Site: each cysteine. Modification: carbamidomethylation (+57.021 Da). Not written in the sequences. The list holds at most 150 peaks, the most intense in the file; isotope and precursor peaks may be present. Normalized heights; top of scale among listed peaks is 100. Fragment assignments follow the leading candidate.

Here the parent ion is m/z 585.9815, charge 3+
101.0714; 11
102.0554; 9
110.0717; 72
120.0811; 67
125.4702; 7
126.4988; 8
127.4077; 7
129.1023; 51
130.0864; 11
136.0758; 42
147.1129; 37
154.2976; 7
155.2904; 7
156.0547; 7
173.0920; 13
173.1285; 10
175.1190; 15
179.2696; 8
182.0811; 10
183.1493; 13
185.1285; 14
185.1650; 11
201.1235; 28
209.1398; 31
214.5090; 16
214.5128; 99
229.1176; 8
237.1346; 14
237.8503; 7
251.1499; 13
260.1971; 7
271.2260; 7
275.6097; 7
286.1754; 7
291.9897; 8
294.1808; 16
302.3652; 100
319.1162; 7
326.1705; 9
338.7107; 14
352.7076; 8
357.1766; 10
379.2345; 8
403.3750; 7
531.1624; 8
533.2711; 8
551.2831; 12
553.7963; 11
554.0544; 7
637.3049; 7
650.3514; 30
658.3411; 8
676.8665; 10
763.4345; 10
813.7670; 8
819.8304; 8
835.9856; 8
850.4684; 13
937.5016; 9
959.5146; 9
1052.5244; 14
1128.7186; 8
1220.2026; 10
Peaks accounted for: 101.0714 (imm Q), 102.0554 (imm E), 110.0717 (imm H), 120.0811 (imm F), 129.1023 (y1-H2O), 130.0864 (y1-NH3), 147.1129 (y1), 209.1398 (a2), 237.1346 (b2), 294.1808 (y2), 326.1705 (int. PID), 352.7076 (b6++), 357.1766 (int. VEQ), 533.2711 (y4-H2O), 551.2831 (y4), 553.7963 (b10++), 650.3514 (y5), 763.4345 (y6), 850.4684 (y7), 937.5016 (y8), 1052.5244 (y9)
Plausible peptides:
1. HVEKPIDSSIVEQFK - 99%
PTMs: none; Elemental formula: C79H126N20O25; Calculated mass: 1754.9203 Da; Error: +1.3 ppm; Share of listed intensity explained: 42%; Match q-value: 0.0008; Termini: one end was not made by the enzyme; Order taken from the database: H1-V2, E3-I6, E12-Q13

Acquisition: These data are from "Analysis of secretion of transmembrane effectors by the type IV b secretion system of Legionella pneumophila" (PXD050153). The sample was taken from Legionella pneumophila. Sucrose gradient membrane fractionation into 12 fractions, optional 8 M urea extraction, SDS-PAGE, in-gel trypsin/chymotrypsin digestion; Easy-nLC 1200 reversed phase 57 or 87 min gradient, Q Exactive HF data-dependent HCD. Peptides were generated by digestion with trypsin. Method used for fragmentation: HCD.